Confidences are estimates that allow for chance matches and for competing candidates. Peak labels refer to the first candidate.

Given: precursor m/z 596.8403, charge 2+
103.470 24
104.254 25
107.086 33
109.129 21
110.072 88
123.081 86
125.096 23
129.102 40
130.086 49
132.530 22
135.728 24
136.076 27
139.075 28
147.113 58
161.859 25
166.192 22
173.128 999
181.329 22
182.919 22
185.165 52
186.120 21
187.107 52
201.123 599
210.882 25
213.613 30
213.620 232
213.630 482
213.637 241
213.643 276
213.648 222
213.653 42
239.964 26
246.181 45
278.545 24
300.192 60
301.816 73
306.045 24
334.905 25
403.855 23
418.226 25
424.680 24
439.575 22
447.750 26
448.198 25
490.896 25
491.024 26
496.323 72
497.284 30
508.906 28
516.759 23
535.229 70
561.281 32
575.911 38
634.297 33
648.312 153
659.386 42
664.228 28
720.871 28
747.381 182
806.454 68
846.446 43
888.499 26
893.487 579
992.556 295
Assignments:
- y1 +K, 147.113
- y2 +V, 246.181
- y4 +HL, 496.323
- y5 +Y, 659.386
- y6 +F, 806.454
- y7 +S, 893.487
- y8 +V, 992.556
- b2 +SL, 201.123
- b3 +V, 300.192
- y1-H2O, 129.102
- y1-NH3, 130.086
- a2, 173.128
- internal VS, 187.107
- internal FYH, 448.198
- internal SFYH, 535.229
- internal FYHL, 561.281
- H immonium, 110.072
- Y immonium, 136.076
Call: SLVSFYHLVK - 0.99
Mods: none | Molecular formula: C58H89N13O14 | Precursor error: +0.7 ppm | Bonds covered: 7 of 9 | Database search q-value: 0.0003 | Protein match: NAD(P)H-quinone oxidoreductase subunit J (ndhJ, P19125) | Organism: Synechocystis sp. | Order not shown by the fragments: S1-L2, H7-L8

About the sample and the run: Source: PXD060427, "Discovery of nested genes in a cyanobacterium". The sample derives from Synechocystis sp. PCC 6803. High-density culture, rhamnose induction 24 h, bead lysis, DDM solubilisation, anti-FLAG M2 co-IP, FLAG peptide elution; Lys-C/trypsin digestion, StageTip cleanup; EASY-nLC 1200 C18 36 min gradient, Q Exactive HF DDA top7 HCD. The sample: strain: PCC 6803 wild type; material: cells; genotype: wild type carrying rhamnose-inducible FLAG-tagged protein plasmid; medium: CD medium, high-density cultivation; time: 24 h after rhamnose induction; extract: anti-FLAG co-immunoprecipitation eluate. The digest was prepared with trypsin. Acquisition instrument: Q Exactive HF. Note that fragments of known charge are reported as if singly charged.